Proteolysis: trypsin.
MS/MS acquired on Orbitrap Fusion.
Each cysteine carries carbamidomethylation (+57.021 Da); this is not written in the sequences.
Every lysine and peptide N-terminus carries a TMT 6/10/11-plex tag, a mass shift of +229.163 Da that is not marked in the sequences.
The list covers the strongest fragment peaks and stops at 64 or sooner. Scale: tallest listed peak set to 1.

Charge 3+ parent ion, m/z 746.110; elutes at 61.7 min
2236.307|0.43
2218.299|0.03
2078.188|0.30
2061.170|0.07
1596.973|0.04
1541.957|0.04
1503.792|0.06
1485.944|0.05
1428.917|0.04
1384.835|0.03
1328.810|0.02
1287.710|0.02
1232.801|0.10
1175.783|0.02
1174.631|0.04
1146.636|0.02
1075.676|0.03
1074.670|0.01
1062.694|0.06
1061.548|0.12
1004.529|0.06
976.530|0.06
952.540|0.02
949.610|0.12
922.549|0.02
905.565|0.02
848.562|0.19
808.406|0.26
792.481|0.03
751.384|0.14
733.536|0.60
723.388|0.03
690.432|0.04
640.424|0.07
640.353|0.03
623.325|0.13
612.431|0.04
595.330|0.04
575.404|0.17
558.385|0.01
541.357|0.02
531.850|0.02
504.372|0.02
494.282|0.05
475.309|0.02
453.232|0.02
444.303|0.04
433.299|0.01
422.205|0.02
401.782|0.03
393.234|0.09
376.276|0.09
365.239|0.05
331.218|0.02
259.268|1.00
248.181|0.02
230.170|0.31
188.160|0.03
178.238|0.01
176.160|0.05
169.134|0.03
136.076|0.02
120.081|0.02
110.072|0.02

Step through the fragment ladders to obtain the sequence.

At charge 3+, a precursor m/z of 746.110 gives a neutral mass of 2235.308 Da.

Start at 19.018 (water plus a proton) and follow the y series from the C-terminus:
y1 376.276: +357.258 = K(+229.16)
y2 733.536: +357.260 = K(+229.16)
y3 848.562: +115.026 = D
y4 949.610: +101.048 = T
y5 1062.694: +113.084 = L/I
y6 1175.783: +113.089 = L/I
y7 1232.801: +57.018 = G
y9 1428.917: +196.116 = maybe P + V; order not shown
y10 1485.944: +57.027 = G
Between the last y ion and the whole peptide (MH+): 750.37 = a gap, not read here

Starting from a proton (1.007), the b series reads from the N-terminus:
b1 393.234: +392.227 = Y with the terminal +229.16
b2 494.282: +101.048 = T
b3 623.325: +129.043 = E
b4 751.384: +128.059 = Q
b5 808.406: +57.022 = G
b7 1004.529: +196.123 = maybe P + V; order not shown
b8 1061.548: +57.019 = G
b9 1174.631: +113.083 = L/I
b10 1287.710: +113.079 = L/I
b12 1503.792: +216.082 = maybe D + T, or E + S; order not shown
Spacing between the final b ion and MH+ minus water: 714.51 = tentatively K(+229.16) + K(+229.16)

Reading, N- to C-terminus: YTEQG[196.123 Da]GLLTDKK (unresolved stretches are given as masses). Read L as L or I.

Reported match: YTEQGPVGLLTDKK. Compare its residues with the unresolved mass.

Gap 196.123 -> PV (196.121)
Its calculated mass is 2235.308 Da, and the precursor gives 2235.308.

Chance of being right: 0.99
Fragment assignments: 376.276: y1, 733.536: y2, 848.562: y3, 949.610: y4, 475.309: y4^2+, 1062.694: y5, 531.850: y5^2+, 1175.783: y6, 1232.801: y7, 1428.917: y9, 1485.944: y10, 922.549: y13^2+, 393.234: b1, 494.282: b2, 623.325: b3, 751.384: b4, 808.406: b5, 1004.529: b7, 1061.548: b8, 1174.631: b9, 1287.710: b10, 1503.792: b12, 1596.973: y11-NH3, 365.239: a1, 595.330: a3, 723.388: a4, 976.530: a7, 1146.636: a9, 2236.307: prec, 136.076: imm Y, 230.170: tag ion